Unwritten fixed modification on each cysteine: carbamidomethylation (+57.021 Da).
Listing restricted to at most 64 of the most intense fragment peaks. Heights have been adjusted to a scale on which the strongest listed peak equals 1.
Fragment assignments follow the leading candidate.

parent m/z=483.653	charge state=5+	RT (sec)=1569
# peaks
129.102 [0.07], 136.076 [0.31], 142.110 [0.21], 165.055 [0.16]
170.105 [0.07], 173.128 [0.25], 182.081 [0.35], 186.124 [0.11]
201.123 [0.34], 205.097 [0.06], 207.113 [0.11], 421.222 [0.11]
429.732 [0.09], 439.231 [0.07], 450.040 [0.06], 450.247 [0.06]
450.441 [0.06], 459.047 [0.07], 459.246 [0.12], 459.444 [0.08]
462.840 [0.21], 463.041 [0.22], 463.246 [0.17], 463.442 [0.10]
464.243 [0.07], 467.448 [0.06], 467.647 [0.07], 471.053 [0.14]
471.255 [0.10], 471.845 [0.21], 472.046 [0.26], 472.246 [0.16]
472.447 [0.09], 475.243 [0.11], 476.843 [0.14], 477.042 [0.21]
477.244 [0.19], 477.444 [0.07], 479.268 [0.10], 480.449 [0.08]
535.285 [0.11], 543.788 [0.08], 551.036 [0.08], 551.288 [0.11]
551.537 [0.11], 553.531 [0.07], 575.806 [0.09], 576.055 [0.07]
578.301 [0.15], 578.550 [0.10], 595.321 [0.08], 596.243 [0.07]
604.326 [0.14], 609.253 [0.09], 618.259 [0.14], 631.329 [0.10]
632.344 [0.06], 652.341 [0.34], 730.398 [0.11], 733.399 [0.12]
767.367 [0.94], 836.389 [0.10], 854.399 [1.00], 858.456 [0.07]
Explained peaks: 136.076 [immonium Y], 182.081 [y_1], 186.124 [a_2], 421.222 [y_7-NH3++], 429.732 [y_7++], 479.268 [y_8++], 543.788 [y_9++], 604.326 [y_15+++], 631.329 [y_5], 730.398 [y_6], 858.456 [y_7]
First choice: NVRSM[+15.9949]PIRKDDEVQVVRGHY
Chance of being right: 90%
PTMs: oxidation on M5
Theoretical neutral mass: 2413.2285 Da
Measured neutral mass: 2413.229 Da

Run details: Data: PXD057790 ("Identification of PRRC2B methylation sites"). Organism of origin: Homo sapiens. Conditions of this sample: strain: HEK 293T; extract: chymotrypsin digest. The enzyme used for digestion was chymotrypsin. Mass spectrometer Q Exactive, fragmentation HCD.